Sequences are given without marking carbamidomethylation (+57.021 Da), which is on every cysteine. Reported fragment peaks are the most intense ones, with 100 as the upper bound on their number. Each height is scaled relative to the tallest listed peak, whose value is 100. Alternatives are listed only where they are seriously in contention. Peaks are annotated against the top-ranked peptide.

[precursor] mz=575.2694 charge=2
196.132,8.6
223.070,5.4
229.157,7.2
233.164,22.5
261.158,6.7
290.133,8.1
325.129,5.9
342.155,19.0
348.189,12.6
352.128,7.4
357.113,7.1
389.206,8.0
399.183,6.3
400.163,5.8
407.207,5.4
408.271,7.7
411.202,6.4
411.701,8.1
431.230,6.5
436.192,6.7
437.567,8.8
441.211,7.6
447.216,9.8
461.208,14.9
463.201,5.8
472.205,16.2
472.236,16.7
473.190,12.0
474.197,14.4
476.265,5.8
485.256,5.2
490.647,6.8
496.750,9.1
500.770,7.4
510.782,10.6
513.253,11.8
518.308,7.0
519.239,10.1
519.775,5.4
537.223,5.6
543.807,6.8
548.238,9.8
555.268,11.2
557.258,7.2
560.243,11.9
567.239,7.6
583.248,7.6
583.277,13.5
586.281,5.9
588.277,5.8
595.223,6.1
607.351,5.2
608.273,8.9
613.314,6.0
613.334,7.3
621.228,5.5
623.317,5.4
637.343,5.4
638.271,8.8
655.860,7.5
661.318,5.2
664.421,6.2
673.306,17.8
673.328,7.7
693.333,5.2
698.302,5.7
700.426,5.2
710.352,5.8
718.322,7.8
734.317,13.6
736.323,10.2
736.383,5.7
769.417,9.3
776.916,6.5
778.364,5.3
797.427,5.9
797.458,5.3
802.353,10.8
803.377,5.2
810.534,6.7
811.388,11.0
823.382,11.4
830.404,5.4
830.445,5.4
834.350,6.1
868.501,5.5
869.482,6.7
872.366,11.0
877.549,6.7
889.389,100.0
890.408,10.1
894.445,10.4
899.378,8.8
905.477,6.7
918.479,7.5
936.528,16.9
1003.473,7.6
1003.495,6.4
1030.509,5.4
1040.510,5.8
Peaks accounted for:
342.155 y(2) +WH
473.190 y(3) +M
586.281 y(4) +L
673.306 y(5) +S
802.353 y(6) +E
889.389 y(7) +S
261.158 b(2) +FL
348.189 b(3) +S
436.192 y(7)-H2O^2+
233.164 a(2)
461.208 internal-ESLM
Match: FLSESLMWH
Conf.: 99%
Mods: none | Theoretical neutral mass: 1148.5325 Da | Precursor error: -7.1 ppm | Explained intensity: 25% | Backbone bonds with an ion: 6 of 8 | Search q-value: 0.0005 | Observed mass: 1148.524 Da | Cleavage: one end was not made by the enzyme | Order not shown by the fragments: F1-L2, W8-H9

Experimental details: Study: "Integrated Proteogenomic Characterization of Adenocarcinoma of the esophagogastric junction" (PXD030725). organism=Homo sapiens. Conditions of this sample: material: esophagogastric junction tissue. Peptides were produced with trypsin as the protease. Instrument | autoflex.